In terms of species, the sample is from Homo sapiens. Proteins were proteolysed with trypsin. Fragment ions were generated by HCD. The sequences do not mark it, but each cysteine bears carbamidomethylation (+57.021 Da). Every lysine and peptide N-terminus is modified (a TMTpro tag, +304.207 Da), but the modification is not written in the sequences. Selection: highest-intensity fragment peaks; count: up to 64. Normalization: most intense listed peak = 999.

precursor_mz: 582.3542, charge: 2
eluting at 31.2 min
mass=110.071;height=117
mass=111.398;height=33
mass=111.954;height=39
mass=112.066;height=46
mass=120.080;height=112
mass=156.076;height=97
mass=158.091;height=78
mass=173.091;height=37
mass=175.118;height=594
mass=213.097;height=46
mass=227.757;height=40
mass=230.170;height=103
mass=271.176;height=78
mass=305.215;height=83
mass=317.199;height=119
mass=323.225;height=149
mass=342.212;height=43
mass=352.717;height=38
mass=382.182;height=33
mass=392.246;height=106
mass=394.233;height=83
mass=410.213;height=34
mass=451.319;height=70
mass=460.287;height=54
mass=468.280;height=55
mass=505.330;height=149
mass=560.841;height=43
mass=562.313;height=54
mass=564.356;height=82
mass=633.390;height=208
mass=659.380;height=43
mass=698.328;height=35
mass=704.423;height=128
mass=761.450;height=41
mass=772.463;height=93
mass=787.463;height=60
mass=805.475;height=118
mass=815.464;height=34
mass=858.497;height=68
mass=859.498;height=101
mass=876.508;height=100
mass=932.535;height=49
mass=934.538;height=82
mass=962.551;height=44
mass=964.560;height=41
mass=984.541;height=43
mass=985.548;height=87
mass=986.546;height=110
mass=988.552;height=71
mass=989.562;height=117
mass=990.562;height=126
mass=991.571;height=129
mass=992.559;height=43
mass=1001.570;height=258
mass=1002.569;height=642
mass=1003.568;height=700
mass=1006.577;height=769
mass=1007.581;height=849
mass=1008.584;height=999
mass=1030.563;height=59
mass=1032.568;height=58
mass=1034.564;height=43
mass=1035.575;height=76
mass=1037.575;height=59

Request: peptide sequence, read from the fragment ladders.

The 2+ precursor at m/z 582.3542 corresponds to a neutral mass of 1162.694 Da.

y series, reading in from the C-terminus, initial value water plus a proton (19.018):
y1 175.118: +156.100 = R
y(n) 460.287: +285.169 = a stretch of undetermined residues
y(n) 659.380: +199.093 = possibly A + Q
y(n) 772.463: +113.083 = L/I
From the end of the y ladder to the whole peptide (MH+): 391.24 = S with the terminal +304.21

With a proton (1.007) as the starting point, the b ladder from the N-terminus reads:
b1 392.246: +391.239 = S with the terminal +304.21
b2 505.330: +113.084 = L/I
b3 633.390: +128.060 = Q
b4 704.423: +71.033 = A
b5 805.475: +101.052 = T
b6 876.508: +71.033 = A
Subtracting water and the last b ion from MH+: 269.18 = possibly L/I + R

The complement of y 175.118 lies 113.08 from b 876.508: L/I

The matched peptide reads SLQATALR and has a calculated mass of 1162.699 Da. Caveat: nothing in these steps tells L from I.

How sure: very likely, 90%
Interpreted peaks: 175.118 y1; 460.287 y4; 659.380 y6; 772.463 y7; 392.246 b1; 505.330 b2; 633.390 b3; 704.423 b4; 805.475 b5; 876.508 b6; 158.091 y1-NH3; 271.176 y2-NH3; 342.212 y3-NH3; 787.463 b5-H2O; 858.497 b6-H2O; 305.215 whole tag